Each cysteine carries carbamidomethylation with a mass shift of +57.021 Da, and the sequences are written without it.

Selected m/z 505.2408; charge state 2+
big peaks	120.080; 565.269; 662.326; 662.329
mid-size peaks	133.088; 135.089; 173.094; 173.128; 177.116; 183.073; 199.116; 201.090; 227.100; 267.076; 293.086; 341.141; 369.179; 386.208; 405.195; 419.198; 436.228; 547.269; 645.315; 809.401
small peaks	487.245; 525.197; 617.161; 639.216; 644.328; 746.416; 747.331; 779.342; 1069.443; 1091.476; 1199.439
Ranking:
  EAFPENFR - secure, 98%
Mods: none
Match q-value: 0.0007
Precursor neutral mass: 1008.467 Da
Order not fixed by the main ion series: E1-A2, N6-R8
Labelled peaks: 662.326 is y5, 120.080 is F immonium, 565.269 is y4, 436.228 is y3, 173.094 is a2, 809.401 is y6, 227.100 is int PE, 201.090 is b2, 419.198 is y3-17, 405.195 is y6^2, 547.269 is y4-18

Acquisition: Conditions of this sample: organism: Physcomitrella patens. Proteins were digested with trypsin. The data come from TripleTOF 5600.